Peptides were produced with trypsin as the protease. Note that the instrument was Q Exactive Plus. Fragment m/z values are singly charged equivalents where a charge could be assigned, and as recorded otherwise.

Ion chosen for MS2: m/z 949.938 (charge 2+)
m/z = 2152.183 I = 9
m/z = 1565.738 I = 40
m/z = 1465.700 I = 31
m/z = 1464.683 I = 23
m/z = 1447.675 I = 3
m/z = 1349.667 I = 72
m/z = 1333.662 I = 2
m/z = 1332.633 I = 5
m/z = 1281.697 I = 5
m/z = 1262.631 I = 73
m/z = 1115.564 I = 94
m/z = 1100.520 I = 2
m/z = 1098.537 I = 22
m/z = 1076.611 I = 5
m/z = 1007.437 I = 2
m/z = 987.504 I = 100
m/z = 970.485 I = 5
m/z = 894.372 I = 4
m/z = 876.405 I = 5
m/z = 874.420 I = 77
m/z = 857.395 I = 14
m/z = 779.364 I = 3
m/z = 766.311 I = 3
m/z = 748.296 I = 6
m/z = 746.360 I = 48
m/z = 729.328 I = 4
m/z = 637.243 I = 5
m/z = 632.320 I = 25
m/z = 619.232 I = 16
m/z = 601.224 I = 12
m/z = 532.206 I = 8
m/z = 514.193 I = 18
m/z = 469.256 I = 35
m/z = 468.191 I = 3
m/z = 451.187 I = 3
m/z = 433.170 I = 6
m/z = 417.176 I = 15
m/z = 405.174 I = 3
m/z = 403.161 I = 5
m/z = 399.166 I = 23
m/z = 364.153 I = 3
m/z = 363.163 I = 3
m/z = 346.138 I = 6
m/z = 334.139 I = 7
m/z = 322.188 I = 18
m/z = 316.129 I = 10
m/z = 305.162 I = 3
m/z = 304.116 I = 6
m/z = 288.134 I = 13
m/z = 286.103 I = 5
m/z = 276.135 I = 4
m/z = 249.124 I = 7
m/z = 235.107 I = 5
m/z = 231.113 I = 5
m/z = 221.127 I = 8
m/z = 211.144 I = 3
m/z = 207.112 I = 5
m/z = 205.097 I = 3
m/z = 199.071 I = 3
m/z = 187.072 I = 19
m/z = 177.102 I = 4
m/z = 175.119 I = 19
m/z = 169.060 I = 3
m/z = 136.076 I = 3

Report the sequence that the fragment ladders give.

Precursor: m/z 949.938; charge: 2+; neutral mass: 1897.861 Da.

For the y series, read from the C-terminus and start from water plus a proton (19.018):
y1 175.119: +156.101 = R
y2 322.188: +147.069 = F
y3 469.256: +147.068 = F
y4 632.320: +163.064 = Y
y5 746.360: +114.040 = N
y6 874.420: +128.060 = Q
y7 987.504: +113.084 = L/I
y8 1115.564: +128.060 = Q
y9 1262.631: +147.067 = F
y10 1349.667: +87.036 = S
y11 1464.683: +115.016 = D
y12 1565.738: +101.055 = T
Remaining mass between the last y ion and MH+: 333.13 = maybe F + W, or M(+15.99) + W; order not shown

Reading the b ions from the N-terminus, with a proton (1.007) as the start:
b ion 187.072: +186.065 = maybe W, or A + D, or E + G; order not shown
b ion 334.139: +147.067 = F
b ion 637.243: +303.104 = a gap, left open

Result: [186.065 Da]FTDSFQLQNYFFR, incomplete where a mass is shown. L stands for leucine or isoleucine, which have the same mass.

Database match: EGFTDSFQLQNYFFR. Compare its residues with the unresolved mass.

The gap of 186.065 is EG, calculated 186.064.
Whole peptide: calculated 1897.864 Da, measured 1897.861.

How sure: firm
What each peak is: 136.076 imm Y, 169.060 b2-H2O, 175.119 y1, 177.102 int GF-CO, 187.072 b2, 205.097 int GF, 207.112 int SF-CO, 221.127 int FT-CO, 231.113 int FT-H2O, 235.107 int SF, 249.124 int FT, 276.135 int FQ, 286.103 int TDS-H2O, 304.116 int TDS, 305.162 y2-NH3, 316.129 b3-H2O, 322.188 y2, 334.139 b3, 346.138 int FTD-H2O, 364.153 int FTD, 417.176 b4-H2O, 469.256 y3, 532.206 b5-H2O, 619.232 b6-H2O, 632.320 y4, 637.243 b6, 729.328 y5-NH3, 746.360 y5, 766.311 b7-H2O, 857.395 y6-NH3, 874.420 y6, 876.405 y14-H2O(2+), 970.485 y7-NH3, 987.504 y7, 1098.537 y8-NH3, 1115.564 y8, 1262.631 y9, 1332.633 y10-NH3, 1349.667 y10, 1447.675 y11-NH3, 1464.683 y11, 1565.738 y12